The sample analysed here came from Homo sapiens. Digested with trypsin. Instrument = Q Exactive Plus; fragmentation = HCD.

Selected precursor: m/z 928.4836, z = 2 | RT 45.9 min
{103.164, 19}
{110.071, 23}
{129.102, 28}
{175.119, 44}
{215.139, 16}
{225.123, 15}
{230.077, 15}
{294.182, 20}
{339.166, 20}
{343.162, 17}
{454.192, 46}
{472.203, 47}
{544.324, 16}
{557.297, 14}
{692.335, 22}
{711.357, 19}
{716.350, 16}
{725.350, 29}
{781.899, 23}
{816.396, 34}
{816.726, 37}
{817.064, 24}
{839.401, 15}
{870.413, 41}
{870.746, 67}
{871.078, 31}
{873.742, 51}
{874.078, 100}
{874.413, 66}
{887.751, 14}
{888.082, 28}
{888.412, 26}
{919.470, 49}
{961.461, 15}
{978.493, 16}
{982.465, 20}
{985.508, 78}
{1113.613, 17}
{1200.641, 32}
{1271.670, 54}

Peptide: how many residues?
Residue count: 16.

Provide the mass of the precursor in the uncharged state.
Multiplying (m/z − 1.00728) by 2 gives a neutral mass of 1854.953 Da.

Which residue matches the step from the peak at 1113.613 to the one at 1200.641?
Here the gap is 87.028, a match for serine (S) with its residue mass of 87.032.

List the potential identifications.
ELNDIASKPSQEHIFK (prob. 99%)

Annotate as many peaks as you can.
- immonium H, 110.071
- y1-H2O+, 129.102
- a2+, 215.139
- b2-H2O+, 225.123
- internal-ND, 230.077
- y2+, 294.182
- b3-H2O+, 339.166
- internal-LND, 343.162
- b4-H2O+, 454.192
- b4+, 472.203
- y4+, 544.324
- y9++, 557.297
- internal-PSQEHI, 692.335
- b13-H2O++, 716.350
- b13++, 725.350
- b14++, 781.899
- precursor-H2O++, 919.470
- y8+, 985.508
- y9+, 1113.613
- y10+, 1200.641
- y11+, 1271.670

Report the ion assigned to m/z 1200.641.
The ion at m/z 1200.641 is y10+, corresponding to the last 10 residues (SKPSQEHIFK), charge 1+.

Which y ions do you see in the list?
y2, y4, y8, y9, y10 and y11.

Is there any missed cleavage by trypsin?
No site was missed.

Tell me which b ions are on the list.
b4, b13 and b14.